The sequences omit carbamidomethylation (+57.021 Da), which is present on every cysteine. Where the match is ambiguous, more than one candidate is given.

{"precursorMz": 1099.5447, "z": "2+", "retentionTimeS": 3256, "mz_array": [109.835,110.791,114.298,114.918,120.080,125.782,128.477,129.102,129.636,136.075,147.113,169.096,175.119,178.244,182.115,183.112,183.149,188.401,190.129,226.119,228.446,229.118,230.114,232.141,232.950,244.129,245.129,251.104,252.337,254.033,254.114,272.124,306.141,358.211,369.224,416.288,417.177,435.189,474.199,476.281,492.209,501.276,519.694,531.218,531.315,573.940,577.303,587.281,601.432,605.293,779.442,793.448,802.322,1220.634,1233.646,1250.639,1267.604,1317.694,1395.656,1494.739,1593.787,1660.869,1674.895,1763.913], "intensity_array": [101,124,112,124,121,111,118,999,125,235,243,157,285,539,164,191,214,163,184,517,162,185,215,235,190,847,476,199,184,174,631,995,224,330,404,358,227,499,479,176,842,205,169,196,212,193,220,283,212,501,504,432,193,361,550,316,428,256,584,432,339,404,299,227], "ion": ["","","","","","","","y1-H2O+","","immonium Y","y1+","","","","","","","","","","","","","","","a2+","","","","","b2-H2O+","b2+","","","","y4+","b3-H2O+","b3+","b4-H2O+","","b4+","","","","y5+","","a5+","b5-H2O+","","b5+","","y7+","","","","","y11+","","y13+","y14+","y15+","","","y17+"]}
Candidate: (ac)-TQYGIVVGAACQDYVDGVIK
ID confidence: 0.85
Alternatives: another sequence or form - 0.15
Modified residues: acetylation on the N-terminus | Elemental formula: C97H152N24O32S | Theoretical neutral mass: 2197.0725 Da | Precursor error: +1.1 ppm | Intensity explained: 49% | Bond coverage: 11 of 19 | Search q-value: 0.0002 | Observed mass: 2197.075 Da | Order not fixed by the main ion series: T1-Q2, G8-A9, A10-D13, Y14-V15, G17-I19

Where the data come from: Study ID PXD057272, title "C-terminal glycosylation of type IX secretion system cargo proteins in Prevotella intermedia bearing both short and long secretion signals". This one is from Prevotella intermedia ATCC 25611 = DSM 20706. Sample conditions: strain: ATCC 25611; medium: brain-heart infusion and tryptic soy broth with hemin, vitamin K and cysteine; time: 24 h growth. Enzymatic digestion was performed using trypsin. For these measurements the instrument was Orbitrap Fusion Lumos.